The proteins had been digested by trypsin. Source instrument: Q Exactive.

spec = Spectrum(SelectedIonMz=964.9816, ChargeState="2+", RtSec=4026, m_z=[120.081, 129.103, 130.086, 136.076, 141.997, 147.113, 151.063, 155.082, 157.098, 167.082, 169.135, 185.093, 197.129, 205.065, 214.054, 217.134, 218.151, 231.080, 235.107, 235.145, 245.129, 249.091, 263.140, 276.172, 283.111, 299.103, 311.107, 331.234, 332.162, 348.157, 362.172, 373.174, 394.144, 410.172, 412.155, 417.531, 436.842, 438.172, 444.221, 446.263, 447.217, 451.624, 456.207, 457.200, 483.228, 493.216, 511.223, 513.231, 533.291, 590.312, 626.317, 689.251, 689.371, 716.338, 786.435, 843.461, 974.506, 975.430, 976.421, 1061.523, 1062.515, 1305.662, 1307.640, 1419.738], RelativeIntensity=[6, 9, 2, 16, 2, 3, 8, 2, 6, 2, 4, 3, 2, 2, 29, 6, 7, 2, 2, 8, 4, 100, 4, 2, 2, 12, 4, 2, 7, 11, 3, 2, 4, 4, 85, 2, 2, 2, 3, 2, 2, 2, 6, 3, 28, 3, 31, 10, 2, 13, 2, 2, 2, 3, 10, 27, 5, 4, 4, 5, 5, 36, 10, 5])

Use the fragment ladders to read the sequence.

The precursor has m/z 964.9816 and charge 2+, which gives a neutral mass of 1927.949 Da.

y series | from C-terminus | start H2O + H+ (19.018):
y1 147.113: +128.095 = K
y2 218.151: +71.038 = A
y3 331.234: +113.083 = L/I
y4 446.263: +115.029 = D
y5 533.291: +87.028 = S
y6 590.312: +57.021 = G
y7 689.371: +99.059 = V
y8 786.435: +97.064 = P
y9 843.461: +57.026 = G
y10 974.506: +131.045 = M
y11 1061.523: +87.017 = S
y13 1305.662: +244.139 = a gap (could be F + P, or L/I + M, in either order)
Spacing between the final y ion and MH+: 623.29 = a gap, left open

b series, reading in from the N-terminus, initial value a proton (1.007):
b2 249.091: +248.084 = a gap (could be M(+15.99) + T, in either order)
b3 412.155: +163.064 = Y
b4 511.223: +99.068 = V

Given the precursor mass, the b ion at 511.223 and the y ion at 1305.662 break bonds that are 113.08 apart: L/I

Partial sequence: [248.084 Da]YVL[244.139 Da]SMGPVGSDLAK. Mass does not tell L from I, so L stands for either.

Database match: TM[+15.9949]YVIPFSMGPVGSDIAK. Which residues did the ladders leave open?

248.084 Da is TM[+15.9949], whose residues add up to 248.083.
244.139 Da is PF, whose residues add up to 244.121.
Peptide mass: 1927.942 Da (calculated).

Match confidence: almost certain, 99%
Fragment assignments: y1+ 147.11, y2+ 218.15, y3+ 331.23, y4+ 446.26, y5+ 533.29, y6+ 590.31, y7+ 689.37, y8+ 786.44, y9+ 843.46, y10+ 974.51, y11+ 1061.52, y13+ 1305.66, b2+ 249.09, b3+ 412.16, b4+ 511.22, y1-H2O+ 129.10, y1-NH3+ 130.09, b2-CH4SO+ 185.09, b2-H2O+ 231.08, b3-CH4SO+ 348.16, b3-H2O+ 394.14, b4-H2O+ 493.22, a4+ 483.23, internal GP 155.08, internal VG 157.10, internal PV-CO 169.14, internal PV 197.13, internal PF-CO 217.13, internal FS 235.11, internal YV-CO 235.15, internal PF 245.13, internal YV 263.14, internal M[+15.9949]Y-CO 283.11, internal M[+15.9949]Y 311.11, internal PFS 332.16, internal GSDI 373.17, internal M[+15.9949]YV 410.17, internal PVGSD 456.21, Imm-F 120.08, Imm-Y 136.08